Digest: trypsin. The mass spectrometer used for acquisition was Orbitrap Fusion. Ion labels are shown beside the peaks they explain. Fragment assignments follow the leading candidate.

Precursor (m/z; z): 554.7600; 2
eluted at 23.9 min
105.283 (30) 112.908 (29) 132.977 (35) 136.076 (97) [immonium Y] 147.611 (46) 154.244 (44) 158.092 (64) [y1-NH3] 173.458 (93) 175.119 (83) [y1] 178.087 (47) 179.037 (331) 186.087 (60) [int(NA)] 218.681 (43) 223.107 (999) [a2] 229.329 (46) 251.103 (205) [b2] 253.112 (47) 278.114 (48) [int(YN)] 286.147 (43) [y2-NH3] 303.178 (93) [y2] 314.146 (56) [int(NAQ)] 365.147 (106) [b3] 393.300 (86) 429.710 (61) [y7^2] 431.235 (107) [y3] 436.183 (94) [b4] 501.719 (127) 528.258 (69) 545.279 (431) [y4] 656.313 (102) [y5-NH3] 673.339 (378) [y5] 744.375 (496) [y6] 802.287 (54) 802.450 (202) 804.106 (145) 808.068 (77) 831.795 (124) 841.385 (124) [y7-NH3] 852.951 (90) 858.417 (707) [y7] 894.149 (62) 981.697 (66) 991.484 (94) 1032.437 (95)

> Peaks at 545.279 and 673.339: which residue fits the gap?
A residue mass of 128.059, that of glutamine (Q), matches the observed gap of 128.060.

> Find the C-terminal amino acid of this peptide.
R, arginine.

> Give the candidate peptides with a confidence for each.
SYNAQNQQR (prob. 99%)

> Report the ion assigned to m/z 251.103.
The signal at m/z 251.103 is annotated b2: the first 2 residues (SY), charge 1+.

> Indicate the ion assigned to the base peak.
m/z 223.107 is a2: the first 2 residues (SY), charge 1+, minus CO.

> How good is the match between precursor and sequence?
The calculated m/z equals 554.7601; accordingly, the error equals -0.3 ppm.

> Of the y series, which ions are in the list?
y1, y2, y3, y4, y5, y6 and y7.